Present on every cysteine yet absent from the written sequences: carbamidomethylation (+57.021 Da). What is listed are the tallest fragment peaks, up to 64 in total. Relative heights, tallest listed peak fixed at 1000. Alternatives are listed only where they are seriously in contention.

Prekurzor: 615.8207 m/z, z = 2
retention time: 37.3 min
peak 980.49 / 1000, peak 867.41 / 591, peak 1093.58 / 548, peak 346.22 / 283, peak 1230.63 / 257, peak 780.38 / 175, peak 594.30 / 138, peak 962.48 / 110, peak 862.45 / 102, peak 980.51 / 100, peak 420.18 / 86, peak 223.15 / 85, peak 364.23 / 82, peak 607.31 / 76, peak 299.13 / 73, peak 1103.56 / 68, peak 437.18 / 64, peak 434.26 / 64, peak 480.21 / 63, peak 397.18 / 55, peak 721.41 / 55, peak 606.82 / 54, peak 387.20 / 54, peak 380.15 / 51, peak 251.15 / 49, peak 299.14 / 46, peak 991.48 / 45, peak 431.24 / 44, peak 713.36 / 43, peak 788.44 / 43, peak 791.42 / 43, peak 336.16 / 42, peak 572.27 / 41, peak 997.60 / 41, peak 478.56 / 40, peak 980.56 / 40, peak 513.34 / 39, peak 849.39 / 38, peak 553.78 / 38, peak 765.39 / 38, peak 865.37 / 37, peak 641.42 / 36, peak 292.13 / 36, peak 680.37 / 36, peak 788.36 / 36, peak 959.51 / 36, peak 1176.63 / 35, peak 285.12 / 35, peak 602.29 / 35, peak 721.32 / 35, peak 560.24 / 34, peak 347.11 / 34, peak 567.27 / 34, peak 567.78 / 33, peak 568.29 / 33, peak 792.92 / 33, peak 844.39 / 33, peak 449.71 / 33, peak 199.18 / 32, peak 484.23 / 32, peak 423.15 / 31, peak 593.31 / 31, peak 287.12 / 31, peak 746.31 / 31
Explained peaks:
ion	m/z
a2	223.15
b2	251.15
internal-YQ	292.13
b3-H2O	346.22
b3	364.23
internal-YQQ	420.18
y3	431.24
internal-SWY	437.18
y4	594.30
precursor-H2O++	606.82
precursor-NH3++	607.31
y5	780.38
y6-H2O	849.39
y6	867.41
y7-H2O	962.48
y7	980.49
y8	1093.58
precursor	1230.63
Putative IDs:
- HLLSWYQQR 99%
Modified residues: none; Calculated monoisotopic mass: 1229.6305 Da; Error: -3.0 ppm; Cleavages seen: 6 of 8; Observed mass: 1229.627 Da; Residues the ladder does not order: Q7-R9

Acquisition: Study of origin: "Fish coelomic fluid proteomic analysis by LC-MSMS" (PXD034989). Protein cleavage by trypsin. MS instrument: timsTOF Pro.